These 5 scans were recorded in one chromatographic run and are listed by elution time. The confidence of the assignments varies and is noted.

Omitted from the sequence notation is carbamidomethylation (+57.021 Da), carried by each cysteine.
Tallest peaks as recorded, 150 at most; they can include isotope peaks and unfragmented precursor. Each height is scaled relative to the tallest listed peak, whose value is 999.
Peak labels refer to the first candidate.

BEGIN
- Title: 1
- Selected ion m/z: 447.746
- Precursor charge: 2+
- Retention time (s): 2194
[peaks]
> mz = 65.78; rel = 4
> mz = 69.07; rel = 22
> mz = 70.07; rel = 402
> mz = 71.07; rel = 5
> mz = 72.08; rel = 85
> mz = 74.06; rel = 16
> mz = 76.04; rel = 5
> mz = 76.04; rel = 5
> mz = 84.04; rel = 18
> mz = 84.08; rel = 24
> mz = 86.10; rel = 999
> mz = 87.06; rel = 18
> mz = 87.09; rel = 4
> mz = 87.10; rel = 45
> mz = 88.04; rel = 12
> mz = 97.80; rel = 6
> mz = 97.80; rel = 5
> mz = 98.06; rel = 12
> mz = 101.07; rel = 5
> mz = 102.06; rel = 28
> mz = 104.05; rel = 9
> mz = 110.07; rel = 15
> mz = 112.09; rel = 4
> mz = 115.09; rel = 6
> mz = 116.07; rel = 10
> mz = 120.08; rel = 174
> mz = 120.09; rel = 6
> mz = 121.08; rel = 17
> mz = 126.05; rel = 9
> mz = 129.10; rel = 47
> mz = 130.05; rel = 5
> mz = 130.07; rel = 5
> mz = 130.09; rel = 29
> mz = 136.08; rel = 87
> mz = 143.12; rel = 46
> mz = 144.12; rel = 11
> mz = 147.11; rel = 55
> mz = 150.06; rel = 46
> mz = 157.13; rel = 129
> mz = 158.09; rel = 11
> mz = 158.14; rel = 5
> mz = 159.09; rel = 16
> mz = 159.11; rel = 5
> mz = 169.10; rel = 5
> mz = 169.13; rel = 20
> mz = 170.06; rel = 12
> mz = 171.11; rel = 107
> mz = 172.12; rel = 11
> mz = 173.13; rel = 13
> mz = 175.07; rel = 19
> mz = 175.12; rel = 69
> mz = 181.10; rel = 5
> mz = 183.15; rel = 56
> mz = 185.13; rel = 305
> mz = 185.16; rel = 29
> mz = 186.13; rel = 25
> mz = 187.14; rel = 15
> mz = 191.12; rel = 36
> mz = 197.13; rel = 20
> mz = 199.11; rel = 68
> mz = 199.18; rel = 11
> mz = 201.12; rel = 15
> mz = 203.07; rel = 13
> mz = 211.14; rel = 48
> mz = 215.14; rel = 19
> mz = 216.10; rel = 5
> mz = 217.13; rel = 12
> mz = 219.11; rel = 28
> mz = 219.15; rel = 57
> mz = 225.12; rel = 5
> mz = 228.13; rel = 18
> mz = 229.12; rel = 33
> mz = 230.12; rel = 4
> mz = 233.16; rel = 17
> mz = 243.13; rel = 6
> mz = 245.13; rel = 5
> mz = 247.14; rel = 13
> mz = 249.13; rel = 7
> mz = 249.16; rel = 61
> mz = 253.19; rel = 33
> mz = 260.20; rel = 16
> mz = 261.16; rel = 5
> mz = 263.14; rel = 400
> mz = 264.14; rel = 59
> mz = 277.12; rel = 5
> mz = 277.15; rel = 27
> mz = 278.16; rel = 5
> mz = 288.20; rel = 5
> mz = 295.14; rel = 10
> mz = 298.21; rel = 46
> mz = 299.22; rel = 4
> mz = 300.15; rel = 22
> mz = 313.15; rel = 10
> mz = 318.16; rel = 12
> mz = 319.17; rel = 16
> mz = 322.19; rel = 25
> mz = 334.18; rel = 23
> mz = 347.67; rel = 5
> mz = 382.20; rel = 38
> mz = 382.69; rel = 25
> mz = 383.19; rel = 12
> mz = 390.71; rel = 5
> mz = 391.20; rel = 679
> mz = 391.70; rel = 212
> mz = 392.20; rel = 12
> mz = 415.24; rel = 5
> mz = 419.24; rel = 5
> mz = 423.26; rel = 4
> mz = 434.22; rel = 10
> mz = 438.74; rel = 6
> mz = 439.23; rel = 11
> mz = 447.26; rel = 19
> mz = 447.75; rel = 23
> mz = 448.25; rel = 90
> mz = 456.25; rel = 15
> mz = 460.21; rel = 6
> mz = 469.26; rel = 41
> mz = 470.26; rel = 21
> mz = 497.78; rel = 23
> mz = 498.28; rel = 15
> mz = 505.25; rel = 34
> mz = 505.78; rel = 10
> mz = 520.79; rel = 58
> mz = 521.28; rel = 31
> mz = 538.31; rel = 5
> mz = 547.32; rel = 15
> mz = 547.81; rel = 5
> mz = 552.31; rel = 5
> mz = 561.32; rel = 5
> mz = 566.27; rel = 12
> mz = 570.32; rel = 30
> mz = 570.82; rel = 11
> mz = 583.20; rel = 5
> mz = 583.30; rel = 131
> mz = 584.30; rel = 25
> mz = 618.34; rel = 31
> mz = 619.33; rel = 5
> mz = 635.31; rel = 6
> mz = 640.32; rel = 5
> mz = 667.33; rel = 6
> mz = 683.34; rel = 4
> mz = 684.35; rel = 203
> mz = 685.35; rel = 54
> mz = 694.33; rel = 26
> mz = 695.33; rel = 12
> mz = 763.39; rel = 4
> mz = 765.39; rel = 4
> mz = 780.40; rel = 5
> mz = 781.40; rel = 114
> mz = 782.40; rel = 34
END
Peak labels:
y1: 175.12
y2: 322.19
y3: 469.26
y4: 583.30
y5: 684.35
y6: 781.40
y6^2: 391.20
b2: 211.14
y1-NH3: 158.09
y4-NH3: 566.27
y6-H2O: 763.39
y6-H2O^2: 382.20
y6-NH3^2: 382.69
a2: 183.15
parent-H2O^2: 438.74
parent-NH3^2: 439.23
parent^2: 447.75
PT-CO internal: 171.11
PT-H2O internal: 181.10
PT internal: 199.11
TN internal: 216.10
PTN-H2O internal: 295.14
PTN internal: 313.15
imm(P): 70.07
imm(T): 74.06
imm(L/I): 86.10
imm(N): 87.06
imm(R-NH3): 112.09
imm(F): 120.08
imm(P) iso1: 71.07
imm(L/I) iso1: 87.10
imm(F) iso1: 121.08
PT-CO internal iso1: 172.12
y6-NH3^2 iso1: 383.19
y6^2 iso1: 391.70
y6^2 iso2: 392.20
y3 iso1: 470.26
y4 iso1: 584.30
y5 iso1: 685.35
y6 iso1: 782.40
Ranked matches:
* IPTNFFR: 95%
Modified residues: none
Explained intensity: 57%

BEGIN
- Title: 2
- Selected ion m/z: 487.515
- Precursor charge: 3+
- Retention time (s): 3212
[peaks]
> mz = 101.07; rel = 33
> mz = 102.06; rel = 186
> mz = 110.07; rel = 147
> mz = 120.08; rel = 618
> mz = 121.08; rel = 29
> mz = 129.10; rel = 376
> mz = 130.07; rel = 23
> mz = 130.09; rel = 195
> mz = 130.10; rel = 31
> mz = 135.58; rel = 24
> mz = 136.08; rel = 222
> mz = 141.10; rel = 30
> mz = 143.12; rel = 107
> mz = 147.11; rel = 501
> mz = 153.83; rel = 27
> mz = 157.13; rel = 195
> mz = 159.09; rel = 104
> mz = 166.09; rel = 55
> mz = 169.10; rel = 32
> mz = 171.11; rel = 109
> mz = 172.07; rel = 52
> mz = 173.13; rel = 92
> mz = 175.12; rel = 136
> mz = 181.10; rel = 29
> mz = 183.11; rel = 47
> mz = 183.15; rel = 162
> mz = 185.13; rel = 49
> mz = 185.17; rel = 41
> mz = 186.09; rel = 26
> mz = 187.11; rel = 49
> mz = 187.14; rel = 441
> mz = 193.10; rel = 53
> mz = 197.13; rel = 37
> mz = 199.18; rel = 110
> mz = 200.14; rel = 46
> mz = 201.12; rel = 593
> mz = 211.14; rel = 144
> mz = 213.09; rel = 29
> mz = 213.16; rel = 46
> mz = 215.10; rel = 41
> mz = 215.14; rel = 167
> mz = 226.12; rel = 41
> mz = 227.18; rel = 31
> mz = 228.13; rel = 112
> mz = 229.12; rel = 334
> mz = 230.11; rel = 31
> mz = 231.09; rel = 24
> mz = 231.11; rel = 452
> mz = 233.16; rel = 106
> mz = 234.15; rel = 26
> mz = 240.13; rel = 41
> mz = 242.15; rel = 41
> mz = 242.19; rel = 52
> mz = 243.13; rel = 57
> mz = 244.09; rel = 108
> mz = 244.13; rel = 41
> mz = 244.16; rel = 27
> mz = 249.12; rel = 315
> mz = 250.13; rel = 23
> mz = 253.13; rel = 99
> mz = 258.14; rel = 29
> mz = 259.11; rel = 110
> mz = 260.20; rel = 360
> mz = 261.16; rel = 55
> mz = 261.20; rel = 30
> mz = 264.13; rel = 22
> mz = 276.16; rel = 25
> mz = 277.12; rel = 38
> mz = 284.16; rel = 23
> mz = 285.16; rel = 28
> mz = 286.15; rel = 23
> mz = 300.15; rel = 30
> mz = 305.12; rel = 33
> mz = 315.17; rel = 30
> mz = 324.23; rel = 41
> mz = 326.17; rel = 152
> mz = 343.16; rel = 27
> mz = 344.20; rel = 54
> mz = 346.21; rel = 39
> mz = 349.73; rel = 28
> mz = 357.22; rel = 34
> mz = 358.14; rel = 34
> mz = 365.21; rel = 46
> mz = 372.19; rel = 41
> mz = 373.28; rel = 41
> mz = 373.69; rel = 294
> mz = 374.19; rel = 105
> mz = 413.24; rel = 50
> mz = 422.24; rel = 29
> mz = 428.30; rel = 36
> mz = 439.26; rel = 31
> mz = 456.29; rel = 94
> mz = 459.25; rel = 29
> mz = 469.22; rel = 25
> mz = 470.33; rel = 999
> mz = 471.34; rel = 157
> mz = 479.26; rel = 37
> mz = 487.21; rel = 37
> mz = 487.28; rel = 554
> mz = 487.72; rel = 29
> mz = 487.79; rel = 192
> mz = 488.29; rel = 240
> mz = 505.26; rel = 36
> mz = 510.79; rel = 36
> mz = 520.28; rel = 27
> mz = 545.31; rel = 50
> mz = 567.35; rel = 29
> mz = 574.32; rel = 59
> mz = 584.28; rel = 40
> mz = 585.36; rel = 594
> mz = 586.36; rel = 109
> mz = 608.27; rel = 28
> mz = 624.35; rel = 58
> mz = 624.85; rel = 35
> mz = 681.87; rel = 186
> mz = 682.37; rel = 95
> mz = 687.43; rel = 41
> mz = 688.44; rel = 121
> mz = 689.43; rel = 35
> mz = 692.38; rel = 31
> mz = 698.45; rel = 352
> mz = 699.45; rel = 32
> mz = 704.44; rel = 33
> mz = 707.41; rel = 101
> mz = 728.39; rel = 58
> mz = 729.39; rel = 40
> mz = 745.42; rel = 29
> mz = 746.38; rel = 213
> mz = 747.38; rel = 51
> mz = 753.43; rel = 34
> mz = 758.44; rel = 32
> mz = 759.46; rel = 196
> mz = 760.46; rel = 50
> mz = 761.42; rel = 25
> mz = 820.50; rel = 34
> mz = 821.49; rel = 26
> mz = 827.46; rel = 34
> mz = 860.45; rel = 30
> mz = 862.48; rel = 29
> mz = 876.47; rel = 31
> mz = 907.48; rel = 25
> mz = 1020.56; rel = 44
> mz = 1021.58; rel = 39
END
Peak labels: no ion series assigned
Ranked matches: none found

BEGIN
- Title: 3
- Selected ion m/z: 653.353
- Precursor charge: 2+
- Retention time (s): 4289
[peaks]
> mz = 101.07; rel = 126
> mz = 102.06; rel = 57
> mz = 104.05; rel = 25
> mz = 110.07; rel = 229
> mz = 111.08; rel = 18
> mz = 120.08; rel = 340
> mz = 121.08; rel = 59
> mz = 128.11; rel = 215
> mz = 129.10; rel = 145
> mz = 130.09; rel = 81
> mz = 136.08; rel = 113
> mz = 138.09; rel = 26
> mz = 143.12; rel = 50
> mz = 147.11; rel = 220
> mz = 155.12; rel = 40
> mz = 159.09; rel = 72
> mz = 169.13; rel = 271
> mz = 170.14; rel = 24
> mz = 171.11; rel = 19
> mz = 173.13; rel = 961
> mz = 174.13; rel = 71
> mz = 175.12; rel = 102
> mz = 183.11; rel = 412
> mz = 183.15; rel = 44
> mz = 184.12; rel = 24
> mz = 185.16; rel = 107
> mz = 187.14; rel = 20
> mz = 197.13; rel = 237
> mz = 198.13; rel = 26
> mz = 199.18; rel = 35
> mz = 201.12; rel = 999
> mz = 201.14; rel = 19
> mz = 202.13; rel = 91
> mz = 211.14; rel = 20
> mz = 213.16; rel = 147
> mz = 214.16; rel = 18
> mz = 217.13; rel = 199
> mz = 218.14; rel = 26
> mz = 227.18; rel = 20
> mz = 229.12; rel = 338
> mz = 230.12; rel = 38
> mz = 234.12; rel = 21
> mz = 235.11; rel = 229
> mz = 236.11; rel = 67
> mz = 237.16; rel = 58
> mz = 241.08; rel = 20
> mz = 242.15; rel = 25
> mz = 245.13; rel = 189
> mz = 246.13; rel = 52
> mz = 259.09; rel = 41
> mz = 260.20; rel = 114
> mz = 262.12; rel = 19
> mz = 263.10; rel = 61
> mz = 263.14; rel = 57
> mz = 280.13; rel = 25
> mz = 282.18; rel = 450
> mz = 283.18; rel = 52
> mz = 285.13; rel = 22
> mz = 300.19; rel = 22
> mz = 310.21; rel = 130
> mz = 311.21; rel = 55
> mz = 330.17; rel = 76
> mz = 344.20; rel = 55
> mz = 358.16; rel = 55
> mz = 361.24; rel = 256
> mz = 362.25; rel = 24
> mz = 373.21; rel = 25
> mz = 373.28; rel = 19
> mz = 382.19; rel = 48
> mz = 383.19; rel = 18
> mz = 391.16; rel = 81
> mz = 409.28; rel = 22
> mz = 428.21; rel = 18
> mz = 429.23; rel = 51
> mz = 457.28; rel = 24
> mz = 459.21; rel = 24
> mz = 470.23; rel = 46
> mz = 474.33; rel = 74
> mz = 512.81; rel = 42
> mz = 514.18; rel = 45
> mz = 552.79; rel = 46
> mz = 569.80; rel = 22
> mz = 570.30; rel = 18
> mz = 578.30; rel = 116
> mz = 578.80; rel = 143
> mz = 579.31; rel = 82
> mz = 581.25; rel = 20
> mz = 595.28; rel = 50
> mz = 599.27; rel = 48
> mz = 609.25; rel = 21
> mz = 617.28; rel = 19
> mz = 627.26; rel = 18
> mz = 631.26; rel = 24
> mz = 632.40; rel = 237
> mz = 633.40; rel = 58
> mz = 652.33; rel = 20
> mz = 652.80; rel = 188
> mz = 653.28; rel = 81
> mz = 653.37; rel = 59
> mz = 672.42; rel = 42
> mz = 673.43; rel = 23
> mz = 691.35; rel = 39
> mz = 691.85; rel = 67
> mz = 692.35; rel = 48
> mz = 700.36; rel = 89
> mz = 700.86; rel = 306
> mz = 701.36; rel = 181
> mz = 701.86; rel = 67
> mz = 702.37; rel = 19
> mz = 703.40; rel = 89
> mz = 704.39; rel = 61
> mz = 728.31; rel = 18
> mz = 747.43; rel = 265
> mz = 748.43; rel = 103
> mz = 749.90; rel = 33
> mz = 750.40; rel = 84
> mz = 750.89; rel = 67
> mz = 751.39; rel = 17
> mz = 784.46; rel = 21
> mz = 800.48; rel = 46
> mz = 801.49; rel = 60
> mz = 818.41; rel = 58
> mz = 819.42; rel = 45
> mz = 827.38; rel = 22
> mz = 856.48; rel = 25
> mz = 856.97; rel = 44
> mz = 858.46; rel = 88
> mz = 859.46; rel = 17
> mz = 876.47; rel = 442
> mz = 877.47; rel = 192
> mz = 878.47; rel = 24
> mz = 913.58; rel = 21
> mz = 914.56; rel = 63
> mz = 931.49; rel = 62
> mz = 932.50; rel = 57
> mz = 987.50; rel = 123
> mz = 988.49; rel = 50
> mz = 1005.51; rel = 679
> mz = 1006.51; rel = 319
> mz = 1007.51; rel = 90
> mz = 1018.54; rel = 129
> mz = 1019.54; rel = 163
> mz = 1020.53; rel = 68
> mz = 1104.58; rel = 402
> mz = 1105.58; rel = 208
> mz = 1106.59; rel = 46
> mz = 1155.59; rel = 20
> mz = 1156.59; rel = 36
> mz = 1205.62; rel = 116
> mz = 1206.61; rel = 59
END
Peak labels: no ion series assigned
Ranked matches: unassigned

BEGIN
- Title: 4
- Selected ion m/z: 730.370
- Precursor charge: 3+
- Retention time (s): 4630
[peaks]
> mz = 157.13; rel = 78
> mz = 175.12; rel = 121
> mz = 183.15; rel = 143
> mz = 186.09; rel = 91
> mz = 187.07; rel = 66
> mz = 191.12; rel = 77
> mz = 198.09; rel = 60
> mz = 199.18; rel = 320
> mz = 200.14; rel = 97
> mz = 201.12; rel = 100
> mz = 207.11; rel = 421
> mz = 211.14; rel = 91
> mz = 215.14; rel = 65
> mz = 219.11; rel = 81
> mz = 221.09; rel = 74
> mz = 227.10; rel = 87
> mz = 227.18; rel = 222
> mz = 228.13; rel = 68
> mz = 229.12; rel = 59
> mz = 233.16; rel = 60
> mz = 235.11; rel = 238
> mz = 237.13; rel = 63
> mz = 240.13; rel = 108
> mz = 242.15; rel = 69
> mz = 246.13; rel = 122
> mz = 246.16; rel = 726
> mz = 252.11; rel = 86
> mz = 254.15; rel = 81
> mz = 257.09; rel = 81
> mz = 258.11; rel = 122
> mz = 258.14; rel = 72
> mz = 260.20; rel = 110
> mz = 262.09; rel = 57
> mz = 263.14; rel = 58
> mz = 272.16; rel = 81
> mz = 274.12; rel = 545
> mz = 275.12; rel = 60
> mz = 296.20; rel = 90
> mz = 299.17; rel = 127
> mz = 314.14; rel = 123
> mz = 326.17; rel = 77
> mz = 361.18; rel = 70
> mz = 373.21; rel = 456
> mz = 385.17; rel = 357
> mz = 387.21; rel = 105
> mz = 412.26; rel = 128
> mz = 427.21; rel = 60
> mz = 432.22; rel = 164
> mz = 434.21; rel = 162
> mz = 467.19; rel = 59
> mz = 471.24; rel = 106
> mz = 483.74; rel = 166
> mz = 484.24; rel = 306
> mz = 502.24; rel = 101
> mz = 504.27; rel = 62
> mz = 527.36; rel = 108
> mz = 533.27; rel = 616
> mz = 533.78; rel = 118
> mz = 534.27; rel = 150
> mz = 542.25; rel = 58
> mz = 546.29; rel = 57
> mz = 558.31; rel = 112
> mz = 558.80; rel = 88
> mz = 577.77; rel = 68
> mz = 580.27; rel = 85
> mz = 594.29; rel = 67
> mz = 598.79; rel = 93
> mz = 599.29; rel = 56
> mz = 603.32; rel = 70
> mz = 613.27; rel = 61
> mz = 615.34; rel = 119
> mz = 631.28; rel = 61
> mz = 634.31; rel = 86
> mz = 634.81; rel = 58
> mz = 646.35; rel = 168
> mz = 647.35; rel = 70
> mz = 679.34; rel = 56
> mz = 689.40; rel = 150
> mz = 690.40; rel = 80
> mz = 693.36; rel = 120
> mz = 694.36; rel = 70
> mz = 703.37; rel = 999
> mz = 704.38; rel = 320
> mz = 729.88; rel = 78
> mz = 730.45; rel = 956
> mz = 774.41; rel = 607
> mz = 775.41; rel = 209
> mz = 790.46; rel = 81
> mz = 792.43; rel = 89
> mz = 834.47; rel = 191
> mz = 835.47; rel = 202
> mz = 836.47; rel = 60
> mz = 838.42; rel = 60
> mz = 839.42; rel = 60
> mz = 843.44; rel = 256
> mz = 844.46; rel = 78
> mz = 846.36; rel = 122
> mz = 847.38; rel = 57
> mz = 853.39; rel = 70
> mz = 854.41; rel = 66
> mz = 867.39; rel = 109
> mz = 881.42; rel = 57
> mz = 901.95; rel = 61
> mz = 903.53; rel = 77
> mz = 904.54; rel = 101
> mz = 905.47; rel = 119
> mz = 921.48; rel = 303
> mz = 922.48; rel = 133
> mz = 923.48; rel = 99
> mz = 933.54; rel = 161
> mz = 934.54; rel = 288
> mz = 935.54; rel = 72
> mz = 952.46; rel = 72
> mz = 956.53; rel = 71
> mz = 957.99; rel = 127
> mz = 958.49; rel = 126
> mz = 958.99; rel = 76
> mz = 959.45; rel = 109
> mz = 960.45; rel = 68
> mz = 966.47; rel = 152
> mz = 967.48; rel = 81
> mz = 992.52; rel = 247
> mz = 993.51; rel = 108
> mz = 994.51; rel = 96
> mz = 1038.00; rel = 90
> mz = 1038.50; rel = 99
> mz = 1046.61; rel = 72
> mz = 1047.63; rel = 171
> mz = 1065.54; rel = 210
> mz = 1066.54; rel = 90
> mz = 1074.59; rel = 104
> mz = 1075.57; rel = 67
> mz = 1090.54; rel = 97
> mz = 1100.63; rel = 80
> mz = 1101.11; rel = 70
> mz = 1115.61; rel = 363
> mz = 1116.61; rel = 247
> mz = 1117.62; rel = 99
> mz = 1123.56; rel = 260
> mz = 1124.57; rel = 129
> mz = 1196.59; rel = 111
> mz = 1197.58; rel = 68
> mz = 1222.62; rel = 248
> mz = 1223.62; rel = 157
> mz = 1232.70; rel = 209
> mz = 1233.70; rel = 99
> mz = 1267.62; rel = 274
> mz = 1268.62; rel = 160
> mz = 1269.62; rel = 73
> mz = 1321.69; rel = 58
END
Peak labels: no ion series assigned
Ranked matches: not identified

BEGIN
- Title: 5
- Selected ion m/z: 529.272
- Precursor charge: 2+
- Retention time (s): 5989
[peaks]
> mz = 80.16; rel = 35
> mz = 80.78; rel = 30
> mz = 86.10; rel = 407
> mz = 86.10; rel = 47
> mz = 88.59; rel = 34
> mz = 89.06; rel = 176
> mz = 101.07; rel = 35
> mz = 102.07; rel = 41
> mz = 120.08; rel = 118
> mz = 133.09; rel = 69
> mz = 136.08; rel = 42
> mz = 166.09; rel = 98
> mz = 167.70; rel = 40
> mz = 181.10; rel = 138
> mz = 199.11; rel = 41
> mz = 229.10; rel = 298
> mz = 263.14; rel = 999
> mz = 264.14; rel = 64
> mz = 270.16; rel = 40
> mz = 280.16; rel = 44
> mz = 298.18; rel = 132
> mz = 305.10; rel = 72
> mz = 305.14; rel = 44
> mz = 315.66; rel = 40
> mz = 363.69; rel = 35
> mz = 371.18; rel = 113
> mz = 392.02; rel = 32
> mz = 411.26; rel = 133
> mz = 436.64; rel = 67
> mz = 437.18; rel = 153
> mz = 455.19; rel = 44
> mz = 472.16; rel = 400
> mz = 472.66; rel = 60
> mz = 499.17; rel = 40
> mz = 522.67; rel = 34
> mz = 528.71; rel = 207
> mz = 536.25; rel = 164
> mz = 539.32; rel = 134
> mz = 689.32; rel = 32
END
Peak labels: no ion series assigned
Ranked matches: none found

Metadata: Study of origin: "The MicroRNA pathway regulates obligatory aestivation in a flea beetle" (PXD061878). Biological source: Psylliodes chrysocephalus. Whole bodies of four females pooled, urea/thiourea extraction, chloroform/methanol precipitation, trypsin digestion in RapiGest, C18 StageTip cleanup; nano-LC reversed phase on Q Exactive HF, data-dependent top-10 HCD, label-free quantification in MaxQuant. Experimental condition: material: whole body, adult females (pool of 4). Protein cleavage by trypsin. Fragmentation | HCD.